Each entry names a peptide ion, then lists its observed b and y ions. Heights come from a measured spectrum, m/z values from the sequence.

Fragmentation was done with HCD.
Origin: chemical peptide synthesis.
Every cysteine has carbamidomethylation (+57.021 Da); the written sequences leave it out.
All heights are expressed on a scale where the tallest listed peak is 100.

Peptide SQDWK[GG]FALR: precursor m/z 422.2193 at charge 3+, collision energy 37
(175.119 37) [y1],
(216.098 20) [b2],
(288.203 19) [y2],
(331.125 19) [b3],
(359.240 53) [y3],
(506.309 100) [y4],
(517.204 2) [b4],
(748.446 14) [y5]

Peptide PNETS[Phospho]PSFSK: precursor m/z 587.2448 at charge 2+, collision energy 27
(147.113 31) [y1],
(212.103 58) [b2],
(234.145 33) [y2],
(341.146 38) [b3],
(381.213 19) [y3],
(442.193 13) [b4],
(565.298 100) [y5],
(732.296 17) [y6],
(833.344 19) [y7],
(962.387 18) [y8],
(1076.430 53) [y9]

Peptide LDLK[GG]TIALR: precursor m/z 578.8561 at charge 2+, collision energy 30
(175.119 29) [y1],
(229.118 29) [b2],
(288.203 14) [y2],
(342.202 5) [b3],
(359.240 25) [y3],
(408.259 14) [y6(2+)],
(464.801 67) [y7(2+)],
(472.324 21) [y4],
(522.314 26) [y8(2+)],
(573.372 100) [y5],
(584.340 13) [b4],
(798.472 5) [b6],
(815.510 48) [y6],
(869.509 4) [b7],
(928.594 24) [y7],
(1043.621 18) [y8]

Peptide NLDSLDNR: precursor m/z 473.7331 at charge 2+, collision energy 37
(175.119 20) [y1],
(228.134 13) [b2],
(289.162 100) [y2],
(343.161 3) [b3],
(404.189 17) [y3],
(517.273 8) [y4],
(604.305 49) [y5],
(719.332 60) [y6],
(832.416 3) [y7]

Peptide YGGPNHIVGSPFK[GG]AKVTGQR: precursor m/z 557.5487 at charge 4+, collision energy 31
(175.119 3) [y1],
(221.092 11) [b2],
(278.114 2) [b3],
(313.638 5) [b6(2+)],
(360.199 2) [y3],
(370.180 4) [b7(2+)],
(415.907 5) [y10(3+)],
(461.247 5) [y4],
(501.296 4) [y8(2+)],
(560.315 6) [y5],
(574.830 5) [y9(2+)],
(580.329 4) [y15(3+)],
(618.343 3) [y16(3+)],
(623.357 22) [y10(2+)],
(626.268 8) [b6],
(650.694 9) [y17(3+)],
(666.873 5) [y11(2+)],
(669.701 30) [y18(3+)],
(688.708 100) [y19(3+)],
(695.383 31) [y12(2+)],
(739.352 3) [b7],
(744.918 33) [y13(2+)],
(759.447 7) [y7],
(801.460 8) [y14(2+)],
(869.989 2) [y15(2+)],
(982.474 1) [b10]